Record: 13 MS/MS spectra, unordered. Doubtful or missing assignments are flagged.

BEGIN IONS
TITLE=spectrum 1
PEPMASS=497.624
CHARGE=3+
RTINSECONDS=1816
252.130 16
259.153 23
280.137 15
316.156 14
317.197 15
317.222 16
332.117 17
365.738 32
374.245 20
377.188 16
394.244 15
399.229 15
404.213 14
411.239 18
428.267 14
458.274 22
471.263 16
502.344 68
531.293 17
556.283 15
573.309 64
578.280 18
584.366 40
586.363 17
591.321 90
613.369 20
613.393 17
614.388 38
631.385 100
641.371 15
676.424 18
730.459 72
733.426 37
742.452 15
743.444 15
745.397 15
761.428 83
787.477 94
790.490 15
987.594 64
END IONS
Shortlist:
1. KFVESLGVEK(+57.02)IGK | 0.60
2. KFVESLGVEKIGK(+57.02) | 0.10
3. anything else | 0.30
Precursor neutral mass: 1489.850 Da
Fragment assignments, taking the likeliest candidate: 317.222 -> y3 +IGK, 502.344 -> y4 +K(+57.02), 631.385 -> y5 +E, 730.459 -> y6 +V, 787.477 -> y7 +G, 394.244 -> y7²⁺, 987.594 -> y9 +SL, 591.321 -> b5, 761.428 -> b7 +LG, 613.369 -> y5-H2O, 573.309 -> b5-H2O, 316.156 -> VES internal, 399.229 -> LGVE internal, 471.263 -> GVEK(+57.02) internal

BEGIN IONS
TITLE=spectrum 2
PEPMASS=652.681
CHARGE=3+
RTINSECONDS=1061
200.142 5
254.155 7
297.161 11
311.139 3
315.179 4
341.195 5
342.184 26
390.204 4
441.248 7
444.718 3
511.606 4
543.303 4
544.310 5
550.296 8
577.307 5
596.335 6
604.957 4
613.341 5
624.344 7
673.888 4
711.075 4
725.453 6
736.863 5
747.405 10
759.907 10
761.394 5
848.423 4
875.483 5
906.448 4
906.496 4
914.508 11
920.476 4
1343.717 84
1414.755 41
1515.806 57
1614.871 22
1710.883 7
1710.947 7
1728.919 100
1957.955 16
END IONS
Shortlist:
1. (+57.02)-AVNVTAPGGGSLKKENNSR | 0.40
2. anything else | 0.60
Precursor neutral mass: 1955.021 Da
Fragment assignments: 875.483 -> y7, 1343.717 -> y13, 1414.755 -> y14 +A, 1515.806 -> y15 +T, 1614.871 -> y16 +V, 1728.919 -> y17 +N, 342.184 -> b3 +(+57.02)-AVN, 441.248 -> b4 +V, 613.341 -> b6 +TA, 596.335 -> b13-H2O²⁺, 200.142 -> a2

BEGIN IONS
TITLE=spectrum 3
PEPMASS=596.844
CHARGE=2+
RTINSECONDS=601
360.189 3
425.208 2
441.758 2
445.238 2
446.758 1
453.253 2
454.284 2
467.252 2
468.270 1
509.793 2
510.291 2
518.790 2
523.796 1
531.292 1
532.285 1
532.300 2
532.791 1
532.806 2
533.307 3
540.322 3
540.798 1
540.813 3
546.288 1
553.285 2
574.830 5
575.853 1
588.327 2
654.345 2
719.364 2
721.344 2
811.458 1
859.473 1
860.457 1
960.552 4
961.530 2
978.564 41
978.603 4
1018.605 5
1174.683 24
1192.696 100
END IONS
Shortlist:
1. ITPARAEH(+57.02)IK | 0.70
2. anything else | 0.30
Precursor neutral mass: 1191.673 Da
Fragment assignments: 454.284 -> y3 +H(+57.02)IK, 978.564 -> y8, 467.252 -> b8²⁺, 523.796 -> b9²⁺ +I, 960.552 -> y8-H2O, 961.530 -> y8-NH3, 531.292 -> y9-H2O²⁺, 588.327 -> precursor-NH3²⁺, 1192.696 -> precursor, 719.364 -> PARAEH(+57.02) internal

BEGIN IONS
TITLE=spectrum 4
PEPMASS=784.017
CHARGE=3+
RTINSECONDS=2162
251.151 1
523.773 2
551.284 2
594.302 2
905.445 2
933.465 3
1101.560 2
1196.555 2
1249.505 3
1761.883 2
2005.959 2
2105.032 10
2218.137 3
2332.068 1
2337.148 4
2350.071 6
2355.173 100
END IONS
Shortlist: no peptide assigned
Precursor neutral mass: 2349.029 Da

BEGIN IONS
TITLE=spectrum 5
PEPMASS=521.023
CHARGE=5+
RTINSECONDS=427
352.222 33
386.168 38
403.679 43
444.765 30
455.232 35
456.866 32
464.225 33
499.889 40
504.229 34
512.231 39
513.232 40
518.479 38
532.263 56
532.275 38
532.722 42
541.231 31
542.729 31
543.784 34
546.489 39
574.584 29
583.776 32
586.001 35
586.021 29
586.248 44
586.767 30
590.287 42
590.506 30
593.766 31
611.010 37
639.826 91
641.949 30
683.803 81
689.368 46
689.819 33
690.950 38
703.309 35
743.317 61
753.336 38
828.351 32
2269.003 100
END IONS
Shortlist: unknown
Precursor neutral mass: 2600.079 Da

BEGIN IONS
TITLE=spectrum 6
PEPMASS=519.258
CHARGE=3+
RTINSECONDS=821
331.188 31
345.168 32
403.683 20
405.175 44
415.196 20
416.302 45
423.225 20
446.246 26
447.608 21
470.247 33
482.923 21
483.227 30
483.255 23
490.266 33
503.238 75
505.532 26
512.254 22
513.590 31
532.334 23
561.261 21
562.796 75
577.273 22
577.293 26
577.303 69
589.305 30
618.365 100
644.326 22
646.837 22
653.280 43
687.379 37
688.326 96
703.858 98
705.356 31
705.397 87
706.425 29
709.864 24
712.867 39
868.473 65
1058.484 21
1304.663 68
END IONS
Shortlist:
1. MDK(+57.02)AGQYSSDLRK | 0.50
2. MD(+57.02)KAGQYSSDLRK | 0.20
3. anything else | 0.30
Precursor neutral mass: 1554.752 Da
Fragment assignments, taking the likeliest candidate: 416.302 -> y3 +LRK, 618.365 -> y5 +SD, 705.397 -> y6 +S, 562.796 -> y10²⁺, 712.867 -> y12²⁺ +DK(+57.02), 503.238 -> b4, 687.379 -> y6-H2O, 646.837 -> y11-NH3²⁺, 703.858 -> y12-H2O²⁺, 513.590 -> precursor-NH3³⁺

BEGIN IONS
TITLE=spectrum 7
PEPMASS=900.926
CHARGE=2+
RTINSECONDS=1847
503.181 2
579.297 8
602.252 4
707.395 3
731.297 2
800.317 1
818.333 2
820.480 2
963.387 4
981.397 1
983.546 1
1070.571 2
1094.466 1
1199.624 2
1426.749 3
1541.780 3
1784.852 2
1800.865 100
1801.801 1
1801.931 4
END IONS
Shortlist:
1. (+57.02)-SDDQVESYIKPSYGR | 0.65
2. SD(+57.02)DQVESYIKPSYGR | 0.10
3. anything else | 0.25
Precursor neutral mass: 1799.837 Da
Fragment assignments, taking the likeliest candidate: 579.297 -> y5, 707.395 -> y6 +K, 820.480 -> y7 +I, 983.546 -> y8 +Y, 1070.571 -> y9 +S, 1199.624 -> y10 +E, 1426.749 -> y12 +QV, 1541.780 -> y13 +D, 503.181 -> b4, 602.252 -> b5 +V, 731.297 -> b6 +E, 818.333 -> b7 +S, 981.397 -> b8 +Y, 800.317 -> b7-H2O, 963.387 -> b8-H2O, 1800.865 -> precursor

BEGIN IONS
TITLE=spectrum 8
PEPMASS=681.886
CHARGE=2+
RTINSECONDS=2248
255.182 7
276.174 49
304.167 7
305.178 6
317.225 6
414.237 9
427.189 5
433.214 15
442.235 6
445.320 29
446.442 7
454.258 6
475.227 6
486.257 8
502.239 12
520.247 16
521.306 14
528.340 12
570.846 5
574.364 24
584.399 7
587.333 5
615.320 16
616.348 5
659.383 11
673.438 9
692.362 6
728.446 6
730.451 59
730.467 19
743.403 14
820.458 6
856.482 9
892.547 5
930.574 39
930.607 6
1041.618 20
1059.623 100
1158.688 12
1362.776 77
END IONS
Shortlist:
1. (+57.02)-FVESLGVEKIGK | 0.90
Share of listed intensity explained: 73% | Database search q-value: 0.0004 | Precursor neutral mass: 1361.757 Da
Fragment assignments: 317.225 -> y3 +IGK, 445.320 -> y4 +K, 574.364 -> y5 +E, 673.438 -> y6 +V, 730.451 -> y7 +G, 930.574 -> y9 +SL, 1059.623 -> y10 +E, 1158.688 -> y11 +V, 304.167 -> b2 +(+57.02)-FV, 433.214 -> b3 +E, 520.247 -> b4 +S, 521.306 -> y10-H2O²⁺, 570.846 -> y11-H2O²⁺, 502.239 -> b4-H2O, 615.320 -> b5-H2O, 276.174 -> a2, 1362.776 -> precursor, 414.237 -> GVEK internal

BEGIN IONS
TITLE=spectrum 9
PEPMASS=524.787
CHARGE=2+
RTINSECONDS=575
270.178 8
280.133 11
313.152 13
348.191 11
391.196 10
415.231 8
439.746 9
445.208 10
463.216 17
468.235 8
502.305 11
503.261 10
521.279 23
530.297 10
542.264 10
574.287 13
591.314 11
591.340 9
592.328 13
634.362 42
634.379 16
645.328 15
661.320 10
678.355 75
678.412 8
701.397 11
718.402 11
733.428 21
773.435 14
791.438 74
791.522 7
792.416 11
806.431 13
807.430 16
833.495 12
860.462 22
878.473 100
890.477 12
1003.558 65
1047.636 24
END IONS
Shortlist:
1. (+57.02)-LSISKDNSK | 0.75
2. anything else | 0.25
Precursor neutral mass: 1047.559 Da
Fragment assignments: 348.191 -> y3 +NSK, 463.216 -> y4 +D, 591.314 -> y5 +K, 678.355 -> y6 +S, 791.438 -> y7 +I, 878.473 -> y8 +S, 439.746 -> y8²⁺, 701.397 -> b6, 445.208 -> y4-H2O, 574.287 -> y5-NH3, 661.320 -> y6-NH3, 773.435 -> y7-H2O, 860.462 -> y8-H2O

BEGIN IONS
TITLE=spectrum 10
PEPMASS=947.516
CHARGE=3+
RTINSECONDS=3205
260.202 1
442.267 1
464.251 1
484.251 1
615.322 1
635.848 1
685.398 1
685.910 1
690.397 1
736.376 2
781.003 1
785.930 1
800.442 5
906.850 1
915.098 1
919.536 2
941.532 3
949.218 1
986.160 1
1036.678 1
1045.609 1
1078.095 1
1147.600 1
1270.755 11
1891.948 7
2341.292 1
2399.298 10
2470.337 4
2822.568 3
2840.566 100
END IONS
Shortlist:
1. SGLLAPIEAEPELEVPKELISQSQLK and a sodium ion in place of a proton (+21.982 Da), position not fixed by the fragments | 0.40
2. anything else | 0.60
Precursor neutral mass: 2839.526 Da
Fragment assignments: 260.202 -> y2 +LK, 690.397 -> y6, 1045.609 -> y9 +ELI, 1270.755 -> y11 +PK, 685.398 -> y12²⁺ +V, 2399.298 -> y21, 2470.337 -> y22 +A, 442.267 -> b5, 941.532 -> precursor-H2O³⁺, 2840.566 -> precursor

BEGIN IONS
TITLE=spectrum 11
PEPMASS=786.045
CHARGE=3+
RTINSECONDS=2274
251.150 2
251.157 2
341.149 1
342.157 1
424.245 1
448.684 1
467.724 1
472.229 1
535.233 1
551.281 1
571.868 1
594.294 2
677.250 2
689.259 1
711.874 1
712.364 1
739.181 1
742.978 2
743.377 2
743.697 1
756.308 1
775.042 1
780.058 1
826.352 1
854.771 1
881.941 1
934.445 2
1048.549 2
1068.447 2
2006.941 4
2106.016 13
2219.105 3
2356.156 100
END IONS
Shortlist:
1. HLVDEPQN(+0.98)LIKQNC(+57.02)DQFEK | 0.75
2. HLVDEPQ(+0.98)NLIKQNC(+57.02)DQFEK | 0.10
Taxon: Bos taurus | Precursor neutral mass: 2355.113 Da
Fragment assignments, taking the likeliest candidate: 551.281 -> y4, 826.352 -> y6 +C(+57.02)D, 1068.447 -> y8 +QN, 711.874 -> y11²⁺ +LIK, 881.941 -> y14²⁺ +PQN(+0.98), 2006.941 -> y16 +DE, 2106.016 -> y17 +V, 2219.105 -> y18 +L, 251.150 -> b2 +HL, 594.294 -> b5 +VDE, 934.445 -> b8 +PQN(+0.98), 467.724 -> b8²⁺, 780.058 -> precursor-H2O³⁺, 2356.156 -> precursor, 341.149 -> PQN(+0.98) internal

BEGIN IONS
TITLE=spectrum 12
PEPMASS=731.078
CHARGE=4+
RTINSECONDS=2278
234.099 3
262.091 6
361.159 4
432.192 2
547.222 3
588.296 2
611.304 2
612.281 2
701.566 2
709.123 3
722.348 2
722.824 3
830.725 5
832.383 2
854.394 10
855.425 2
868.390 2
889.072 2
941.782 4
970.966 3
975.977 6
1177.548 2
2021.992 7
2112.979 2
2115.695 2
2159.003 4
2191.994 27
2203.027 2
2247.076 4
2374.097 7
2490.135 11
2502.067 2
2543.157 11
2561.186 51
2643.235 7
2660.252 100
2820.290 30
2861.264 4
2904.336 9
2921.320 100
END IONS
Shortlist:
1. TC(+57.02)VADESHAGC(+57.02)EKSLH(+57.02)TLFGDELC(+57.02)K | 0.15
2. TC(+57.02)VADESHAGC(+57.02)EK(+57.02)SLHTLFGDELC(+57.02)K | 0.15
3. TC(+57.02)VADESHAGC(+57.02)E(+57.02)KSLHTLFGDELC(+57.02)K | 0.05
4. anything else | 0.65
Precursor neutral mass: 2920.283 Da
Fragment assignments, taking the likeliest candidate: 868.390 -> y7, 975.977 -> y16²⁺, 2021.992 -> y17 +A, 2159.003 -> y18 +H, 2490.135 -> y21 +DES, 830.725 -> y21³⁺, 2561.186 -> y22 +A, 854.394 -> y22³⁺, 2660.252 -> y23 +V, 2820.290 -> y24 +C(+57.02), 262.091 -> b2 +TC(+57.02), 361.159 -> b3 +V, 432.192 -> b4 +A, 547.222 -> b5 +D, 2502.067 -> b22, 2543.157 -> y22-H2O, 2643.235 -> y23-NH3, 2921.320 -> precursor

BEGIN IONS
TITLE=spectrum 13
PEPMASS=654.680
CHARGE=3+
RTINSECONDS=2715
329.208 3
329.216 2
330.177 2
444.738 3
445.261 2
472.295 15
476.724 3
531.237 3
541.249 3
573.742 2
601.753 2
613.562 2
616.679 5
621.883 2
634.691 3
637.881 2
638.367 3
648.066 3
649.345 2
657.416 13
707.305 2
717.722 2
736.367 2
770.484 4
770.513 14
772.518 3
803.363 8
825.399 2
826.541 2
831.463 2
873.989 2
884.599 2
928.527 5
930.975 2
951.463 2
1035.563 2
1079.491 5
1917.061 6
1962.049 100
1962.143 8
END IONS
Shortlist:
1. DRTSIDDFEIIK(+57.02)PISR | 0.40
2. anything else | 0.60
Precursor neutral mass: 1961.018 Da
Fragment assignments: 472.295 -> y4, 657.416 -> y5 +K(+57.02), 329.208 -> y5²⁺, 770.484 -> y6 +I, 803.363 -> b7, 1079.491 -> b9 +FE, 531.237 -> b9-H2O²⁺, 1962.049 -> precursor

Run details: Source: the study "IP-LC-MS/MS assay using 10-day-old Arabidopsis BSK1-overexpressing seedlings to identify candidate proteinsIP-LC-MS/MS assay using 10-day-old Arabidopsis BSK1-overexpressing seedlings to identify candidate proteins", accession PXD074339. The analysed material came from Arabidopsis thaliana. The study seeks proteins that interact with the kinase BSK1 in Arabidopsis. The sample: material: seedlings; time: 10 days; extract: anti-GFP immunoprecipitation. Peptides were generated by digestion with trypsin. Mass spectrometer timsTOF Pro, fragmentation CID.